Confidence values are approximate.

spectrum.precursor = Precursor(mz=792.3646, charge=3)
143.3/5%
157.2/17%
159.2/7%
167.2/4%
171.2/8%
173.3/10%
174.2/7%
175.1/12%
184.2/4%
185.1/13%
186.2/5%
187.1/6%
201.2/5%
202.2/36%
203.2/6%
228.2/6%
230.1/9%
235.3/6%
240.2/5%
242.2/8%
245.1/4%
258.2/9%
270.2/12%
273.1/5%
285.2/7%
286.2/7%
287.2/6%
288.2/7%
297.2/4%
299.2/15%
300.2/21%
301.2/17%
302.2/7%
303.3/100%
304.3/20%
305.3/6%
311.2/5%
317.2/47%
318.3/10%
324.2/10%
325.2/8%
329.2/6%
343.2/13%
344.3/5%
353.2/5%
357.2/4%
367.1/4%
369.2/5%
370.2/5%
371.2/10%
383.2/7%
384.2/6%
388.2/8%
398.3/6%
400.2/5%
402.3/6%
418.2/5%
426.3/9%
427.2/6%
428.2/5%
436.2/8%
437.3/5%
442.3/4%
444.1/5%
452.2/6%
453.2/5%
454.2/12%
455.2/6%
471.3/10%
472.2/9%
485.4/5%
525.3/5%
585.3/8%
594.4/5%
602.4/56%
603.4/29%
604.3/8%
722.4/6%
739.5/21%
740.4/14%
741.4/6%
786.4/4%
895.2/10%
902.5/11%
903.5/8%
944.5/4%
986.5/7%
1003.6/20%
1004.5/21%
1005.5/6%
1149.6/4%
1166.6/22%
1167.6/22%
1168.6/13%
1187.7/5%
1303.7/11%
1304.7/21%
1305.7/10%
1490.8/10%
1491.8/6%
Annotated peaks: 175.1 [y1]; 303.3 [y2]; 418.2 [y3]; 602.4 [y5]; 739.5 [y6]; 902.5 [y7]; 1003.6 [y8]; 1166.6 [y9]; 1303.7 [y10]; 202.2 [b2]; 317.2 [b3]; 388.2 [b4]; 157.2 [y1-H2O]; 400.2 [y3-H2O]; 585.3 [y5-NH3]; 722.4 [y6-NH3]; 986.5 [y8-NH3]; 1149.6 [y9-NH3]; 184.2 [b2-H2O]; 185.1 [b2-NH3]; 299.2 [b3-H2O]; 300.2 [b3-NH3]; 371.2 [b4-NH3]; 471.3 [b5-H2O]; 159.2 [imm. W]; 603.4 [y5 isotope]; 903.5 [y7 isotope]
Putative IDs:
* SNDATVGLQWHYTYHPSDQR | 99%
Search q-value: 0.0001
Order not fixed by the main ion series: S1-N2, T5-W10, P16-S17

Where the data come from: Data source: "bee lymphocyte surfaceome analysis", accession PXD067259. Sampled organism(s): Apis mellifera. Sample details: material: hemocytes; extract: cell-surface tryptic shaving peptides. The proteins had been digested by trypsin. MS instrument: Orbitrap Exploris 240 | fragmentation: HCD. Fragment tolerance: 0.5 m/z.